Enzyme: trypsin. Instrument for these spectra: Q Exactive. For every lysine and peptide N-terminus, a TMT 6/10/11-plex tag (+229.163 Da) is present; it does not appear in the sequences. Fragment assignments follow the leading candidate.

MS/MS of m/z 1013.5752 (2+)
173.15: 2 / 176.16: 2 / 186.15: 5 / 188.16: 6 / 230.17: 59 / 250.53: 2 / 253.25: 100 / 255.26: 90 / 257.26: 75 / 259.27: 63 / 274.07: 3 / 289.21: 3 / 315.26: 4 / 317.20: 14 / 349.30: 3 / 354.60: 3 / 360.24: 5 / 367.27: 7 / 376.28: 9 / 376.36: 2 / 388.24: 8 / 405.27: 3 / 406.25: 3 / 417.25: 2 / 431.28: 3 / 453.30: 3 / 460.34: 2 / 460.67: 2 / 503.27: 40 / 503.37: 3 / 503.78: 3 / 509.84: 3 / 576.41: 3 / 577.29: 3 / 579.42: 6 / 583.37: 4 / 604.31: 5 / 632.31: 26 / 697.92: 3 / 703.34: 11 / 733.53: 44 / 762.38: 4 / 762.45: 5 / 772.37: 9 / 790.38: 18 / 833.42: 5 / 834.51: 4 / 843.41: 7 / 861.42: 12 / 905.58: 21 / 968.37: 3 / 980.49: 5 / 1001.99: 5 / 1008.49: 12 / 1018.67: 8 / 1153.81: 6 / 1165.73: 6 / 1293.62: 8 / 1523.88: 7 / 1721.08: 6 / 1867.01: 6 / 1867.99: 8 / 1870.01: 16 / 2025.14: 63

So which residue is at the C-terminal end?
Lysine (K)

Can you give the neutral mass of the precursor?
The value is 2025.136 Da, the product of (m/z − 1.00728) and 2.

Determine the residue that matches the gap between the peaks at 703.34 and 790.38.
Gap of 87.04 observed, consistent with residue mass 87.03 for serine (S).

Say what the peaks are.
- y1 +K, 376.28
- y2 +K, 733.53
- y4 +GD, 905.58
- y5 +I, 1018.67
- y6 +F, 1165.73
- y6²⁺, 583.37
- y9²⁺ +ASA, 697.92
- y10 +E, 1523.88
- y10²⁺, 762.45
- b1 +S, 317.20
- b2 +A, 388.24
- b3 +D, 503.27
- b4 +E, 632.31
- b5 +A, 703.34
- b6 +S, 790.38
- b7 +A, 861.42
- b8 +F, 1008.49
- b11 +IGD, 1293.62
- b6-H2O, 772.37
- b7-H2O, 843.41
- a1, 289.21
- a2, 360.24
- a4, 604.31
- a6, 762.38
- a7, 833.42
- a8, 980.49
- intact tag, 230.17

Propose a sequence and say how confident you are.
1. SADEASAFIGDKK | 99%

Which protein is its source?
Protein disulfide-isomerase (KIW84_052612, A0A9D4WP68, Pisum sativum), residues 150 to 162.